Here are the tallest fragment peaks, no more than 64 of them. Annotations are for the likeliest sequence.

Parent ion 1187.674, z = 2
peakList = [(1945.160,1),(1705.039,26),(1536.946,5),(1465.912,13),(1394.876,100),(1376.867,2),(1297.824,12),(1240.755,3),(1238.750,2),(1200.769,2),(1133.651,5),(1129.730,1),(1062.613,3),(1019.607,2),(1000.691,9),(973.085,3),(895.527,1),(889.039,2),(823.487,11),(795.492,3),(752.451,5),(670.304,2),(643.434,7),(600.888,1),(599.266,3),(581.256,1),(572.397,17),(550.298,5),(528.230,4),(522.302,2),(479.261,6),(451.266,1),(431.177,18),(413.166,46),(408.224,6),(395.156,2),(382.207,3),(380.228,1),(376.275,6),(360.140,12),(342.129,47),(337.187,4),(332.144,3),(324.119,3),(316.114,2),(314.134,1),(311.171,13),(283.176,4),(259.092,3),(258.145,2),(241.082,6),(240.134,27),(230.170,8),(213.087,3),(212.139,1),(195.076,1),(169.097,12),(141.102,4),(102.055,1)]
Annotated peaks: 102.055 [a1]; 141.102 [int(AP-CO)]; 169.097 [int(AP)]; 230.170 [intact tag]; 240.134 [int(APA)]; 241.082 [b2-H2O]; 259.092 [b2]; 311.171 [int(APAA)]; 332.144 [a3]; 337.187 [int(PAAP)]; 342.129 [b3-H2O]; 360.140 [b3]; 376.275 [y1]; 408.224 [int(PAAPA)]; 413.166 [b4-H2O]; 431.177 [b4]; 479.261 [int(PAAPAA)]; 528.230 [b5]; 572.397 [y3]; 581.256 [b6-H2O]; 599.266 [b6]; 643.434 [y4]; 670.304 [b7]; 752.451 [int(PPAEK[TMT6plex])]; 795.492 [y12-H2O²⁺]; 823.487 [int(PPAEK[TMT6plex]A)]; 1000.691 [y5]; 1129.730 [y6]; 1200.769 [y7]; 1297.824 [y8]; 1376.867 [y9-H2O]; 1394.876 [y9]; 1465.912 [y10]; 1536.946 [y11]; 1705.039 [y13]
Suggested sequence: [Acetyl]-SETAPAAPAAAPPAEK[TMT6plex]APVK[TMT6plex]
Match confidence: almost certain
Other contenders: nothing close
Formula: C101[13C]8H178N24[15N]2O32; Monoisotopic mass: 2373.3310 Da; Explained intensity: 89%; Protein match: Histone H1.2 (H1-2, P16403); Precursor neutral mass: 2373.333 Da; Residues whose order the peaks leave open: S1-E2, P8-A9, P18-V19

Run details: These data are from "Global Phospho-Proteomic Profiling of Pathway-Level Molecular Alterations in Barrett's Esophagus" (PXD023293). The sample material stems from Homo sapiens. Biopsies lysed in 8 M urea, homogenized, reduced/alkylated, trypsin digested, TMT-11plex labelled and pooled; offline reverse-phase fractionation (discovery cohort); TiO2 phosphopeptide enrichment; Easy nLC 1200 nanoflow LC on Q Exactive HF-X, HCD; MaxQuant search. Conditions of this sample: material: esophageal biopsy; multiplexed: Barrett's esophagus, paired adjacent normal and non-Barrett's control biopsies. Proteins were proteolysed with trypsin. Mass spectrometer: Q Exactive HF-X. Fragments with a clear isotope pattern were recalculated as singly charged ions.